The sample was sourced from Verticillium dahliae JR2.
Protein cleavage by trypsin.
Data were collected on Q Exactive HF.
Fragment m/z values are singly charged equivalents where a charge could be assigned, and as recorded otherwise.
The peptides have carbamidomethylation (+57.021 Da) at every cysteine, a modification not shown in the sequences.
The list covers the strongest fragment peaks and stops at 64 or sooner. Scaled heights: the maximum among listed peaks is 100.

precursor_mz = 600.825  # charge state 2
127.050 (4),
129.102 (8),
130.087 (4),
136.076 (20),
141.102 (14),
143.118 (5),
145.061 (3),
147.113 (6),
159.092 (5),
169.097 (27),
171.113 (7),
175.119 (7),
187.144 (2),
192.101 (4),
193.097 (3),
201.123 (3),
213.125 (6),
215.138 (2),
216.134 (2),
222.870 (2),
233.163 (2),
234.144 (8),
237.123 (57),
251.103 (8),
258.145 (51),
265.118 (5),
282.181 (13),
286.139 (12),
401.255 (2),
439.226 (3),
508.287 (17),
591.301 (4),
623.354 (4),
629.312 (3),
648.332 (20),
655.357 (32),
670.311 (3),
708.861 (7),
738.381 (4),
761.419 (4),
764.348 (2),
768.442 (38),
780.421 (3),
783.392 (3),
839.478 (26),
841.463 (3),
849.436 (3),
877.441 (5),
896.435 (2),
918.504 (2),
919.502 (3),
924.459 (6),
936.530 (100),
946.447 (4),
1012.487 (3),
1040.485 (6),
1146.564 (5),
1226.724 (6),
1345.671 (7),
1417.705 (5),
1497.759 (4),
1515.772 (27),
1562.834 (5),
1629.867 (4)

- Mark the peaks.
  136.076 imm Y, 141.102 internal PA-CO, 143.118 internal GL-CO, 169.097 internal PA, 171.113 internal GL, 175.119 y1, 237.123 a2, 265.118 b2, 282.181 internal PAL, 508.287 y4, 655.357 y5, 768.442 y6, 839.478 y7, 919.502 y8-NH3, 936.530 y8

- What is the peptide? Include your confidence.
  TYPALFGLYR 0.99

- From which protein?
  Glucose-6-phosphate 1-dehydrogenase (BJF96_g4706, A0A2J8CK83), residues 33 to 42.

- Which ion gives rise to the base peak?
  The signal at m/z 936.530 corresponds to y8, namely the last 8 residues (PALFGLYR), charge 1+.

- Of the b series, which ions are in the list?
  b2.